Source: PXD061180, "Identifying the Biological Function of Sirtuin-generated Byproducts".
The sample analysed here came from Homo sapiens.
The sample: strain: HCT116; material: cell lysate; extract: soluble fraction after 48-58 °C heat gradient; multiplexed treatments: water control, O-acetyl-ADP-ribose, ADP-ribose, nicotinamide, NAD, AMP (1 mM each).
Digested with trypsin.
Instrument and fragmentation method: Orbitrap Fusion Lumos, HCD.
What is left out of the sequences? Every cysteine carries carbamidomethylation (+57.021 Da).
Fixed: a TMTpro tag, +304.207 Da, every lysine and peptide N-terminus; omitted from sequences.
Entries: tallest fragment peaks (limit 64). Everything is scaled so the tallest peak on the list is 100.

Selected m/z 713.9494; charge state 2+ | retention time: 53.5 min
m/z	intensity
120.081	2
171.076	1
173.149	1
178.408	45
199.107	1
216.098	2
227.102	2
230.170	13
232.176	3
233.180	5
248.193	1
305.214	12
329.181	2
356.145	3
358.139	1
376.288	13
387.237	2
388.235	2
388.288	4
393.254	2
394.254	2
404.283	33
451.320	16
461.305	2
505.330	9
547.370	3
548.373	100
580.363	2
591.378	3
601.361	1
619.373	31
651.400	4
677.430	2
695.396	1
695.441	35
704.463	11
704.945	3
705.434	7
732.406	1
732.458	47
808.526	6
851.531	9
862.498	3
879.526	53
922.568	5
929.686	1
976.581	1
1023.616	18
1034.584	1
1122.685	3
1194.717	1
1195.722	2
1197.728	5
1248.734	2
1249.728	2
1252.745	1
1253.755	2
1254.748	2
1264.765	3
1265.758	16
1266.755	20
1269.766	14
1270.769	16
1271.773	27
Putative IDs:
1) VTNIFPK - near certain, 99%
Mods: only the fixed ones | Mass error: +0.1 ppm | Bonds covered: 6 of 6 | Protein: Dolichyl-diphosphooligosaccharide--protein glycosyltransferase subunit STT3B (STT3B, Q8TCJ2) | Species: Homo sapiens | Observed mass: 1425.884 Da
Ion assignments: 451.320 is y1, 548.373 is y2, 695.441 is y3, 808.526 is y4, 922.568 is y5, 1023.616 is y6, 404.283 is b1, 505.330 is b2, 619.373 is b3, 732.458 is b4, 879.526 is b5, 976.581 is b6, 677.430 is y3-H2O, 601.361 is b3-H2O, 862.498 is b5-NH3, 376.288 is a1, 591.378 is a3, 704.463 is a4, 851.531 is a5, 704.945 is precursor-H2O 2+, 705.434 is precursor-NH3 2+, 216.098 is internal TN, 329.181 is internal TNI, 120.081 is immonium F, 305.214 is intact tag